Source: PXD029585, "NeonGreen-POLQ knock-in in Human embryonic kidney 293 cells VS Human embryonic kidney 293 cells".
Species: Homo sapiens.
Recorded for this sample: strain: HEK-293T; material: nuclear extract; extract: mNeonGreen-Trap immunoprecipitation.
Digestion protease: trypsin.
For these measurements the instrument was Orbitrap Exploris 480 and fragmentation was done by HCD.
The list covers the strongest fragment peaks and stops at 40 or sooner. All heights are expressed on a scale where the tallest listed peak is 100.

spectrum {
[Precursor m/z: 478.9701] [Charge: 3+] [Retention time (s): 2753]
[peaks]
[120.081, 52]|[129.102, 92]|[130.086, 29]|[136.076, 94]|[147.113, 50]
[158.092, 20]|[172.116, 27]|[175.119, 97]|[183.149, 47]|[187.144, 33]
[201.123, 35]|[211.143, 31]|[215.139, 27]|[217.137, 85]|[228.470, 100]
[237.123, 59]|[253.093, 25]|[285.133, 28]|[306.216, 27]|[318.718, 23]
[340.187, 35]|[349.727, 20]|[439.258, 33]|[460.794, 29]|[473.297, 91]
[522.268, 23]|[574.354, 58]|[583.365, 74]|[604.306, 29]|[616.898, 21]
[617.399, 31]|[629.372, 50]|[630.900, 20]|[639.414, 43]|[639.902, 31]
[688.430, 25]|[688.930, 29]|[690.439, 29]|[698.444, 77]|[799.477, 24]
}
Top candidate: RLPLRAVNLNLR (99%)
Modified residues: none; Elemental formula: C63H115N23O15; Theoretical neutral mass: 1433.8943 Da; Precursor mass error: -4.1 ppm; Cleavages seen: 7 of 11; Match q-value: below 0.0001; From protein: Protein PIMREG (PIMREG, Q9BSJ6); Order taken from the database: P3-R5, A6-V7, L9-N10
Peak labels:
  175.119 y1 +R
  629.372 y5
  799.477 y7 +AV
  583.365 y10++ +PLR
  639.902 y11++ +L
  318.718 b5++
  460.794 b8++ +AVN
  574.354 b10++ +LN
  630.900 b11++ +L
  158.092 y1-NH3
  690.439 b6-NH3
  473.297 parent-NH3+++